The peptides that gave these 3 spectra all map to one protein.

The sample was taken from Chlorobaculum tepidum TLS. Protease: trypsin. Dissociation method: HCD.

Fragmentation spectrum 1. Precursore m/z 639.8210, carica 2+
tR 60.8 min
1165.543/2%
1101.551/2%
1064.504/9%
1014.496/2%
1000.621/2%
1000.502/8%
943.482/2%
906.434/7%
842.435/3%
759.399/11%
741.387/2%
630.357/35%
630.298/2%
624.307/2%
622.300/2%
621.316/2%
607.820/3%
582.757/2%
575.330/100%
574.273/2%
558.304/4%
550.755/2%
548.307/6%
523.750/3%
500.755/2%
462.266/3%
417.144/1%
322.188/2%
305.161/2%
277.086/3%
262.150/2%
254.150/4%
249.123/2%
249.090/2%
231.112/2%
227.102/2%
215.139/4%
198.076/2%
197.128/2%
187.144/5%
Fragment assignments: 262.150 -> y2; 462.266 -> y4; 630.357 -> y6; 759.399 -> y7; 906.434 -> y8; 1064.504 -> y10; 1165.543 -> y11; 215.139 -> b2; 741.387 -> y7-H2O; 842.435 -> y8-CH4SO; 943.482 -> y9-CH4SO; 1000.502 -> y10-CH4SO; 523.750 -> y10-H2O^2+; 1101.551 -> y11-CH4SO; 574.273 -> y11-H2O^2+; 197.128 -> b2-H2O; 254.150 -> b3-H2O; 187.144 -> a2; 607.820 -> precursor-CH4SO^2+
Best candidate: LTGTM[+15.9949]EPASLSR (confidence 0.99)

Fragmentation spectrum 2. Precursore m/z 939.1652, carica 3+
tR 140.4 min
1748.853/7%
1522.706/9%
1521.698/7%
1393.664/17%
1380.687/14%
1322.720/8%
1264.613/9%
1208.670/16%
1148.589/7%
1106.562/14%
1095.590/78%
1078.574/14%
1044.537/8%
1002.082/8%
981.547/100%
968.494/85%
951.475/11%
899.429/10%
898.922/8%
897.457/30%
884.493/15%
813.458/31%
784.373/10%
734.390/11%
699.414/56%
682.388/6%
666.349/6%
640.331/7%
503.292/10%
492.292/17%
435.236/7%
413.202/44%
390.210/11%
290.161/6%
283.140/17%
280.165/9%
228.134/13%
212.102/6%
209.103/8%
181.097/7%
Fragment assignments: 390.210 -> y3; 503.292 -> y4; 699.414 -> y6; 813.458 -> y7; 884.493 -> y8; 981.547 -> y9; 1095.590 -> y10; 1208.670 -> y11; 1322.720 -> y12; 492.292 -> b5; 734.390 -> b7; 897.457 -> b8; 968.494 -> b9; 1380.687 -> b13; 682.388 -> y6-NH3; 951.475 -> b9-NH3; 1148.589 -> b11-H2O; 212.102 -> internal NP; 228.134 -> internal LN; 283.140 -> internal NPA; 413.202 -> internal PTVD; 640.331 -> internal PTVDLN
Best candidate: AIGIHQNYAPTVDLNINPANPVINTR (confidence 0.99)

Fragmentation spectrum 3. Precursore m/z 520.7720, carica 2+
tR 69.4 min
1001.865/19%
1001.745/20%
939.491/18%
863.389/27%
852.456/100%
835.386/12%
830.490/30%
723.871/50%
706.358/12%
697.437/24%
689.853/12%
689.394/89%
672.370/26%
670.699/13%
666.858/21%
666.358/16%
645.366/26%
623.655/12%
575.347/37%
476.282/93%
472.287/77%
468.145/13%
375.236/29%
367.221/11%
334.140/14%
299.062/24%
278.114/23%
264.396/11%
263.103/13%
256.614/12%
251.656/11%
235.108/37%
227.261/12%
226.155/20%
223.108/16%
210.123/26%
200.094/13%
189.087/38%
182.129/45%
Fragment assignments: 375.236 -> y3; 476.282 -> y4; 575.347 -> y5; 689.394 -> y6; 852.456 -> y7; 939.491 -> y8; 189.087 -> b2; 672.370 -> y6-NH3; 334.140 -> b3-H2O; 278.114 -> internal YN
Best candidate: TSYNVTSLR (confidence 0.99)

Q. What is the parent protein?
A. beta-N-acetylhexosaminidase (nagA, Q8KAN2).

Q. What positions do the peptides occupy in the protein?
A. AIGIHQNYAPTVDLNINPANPVINTR (150-175), LTGTMEPASLSR (260-271), TSYNVTSLR (438-446).

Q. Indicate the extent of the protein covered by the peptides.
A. Of 564 residues, they cover 47 (8%).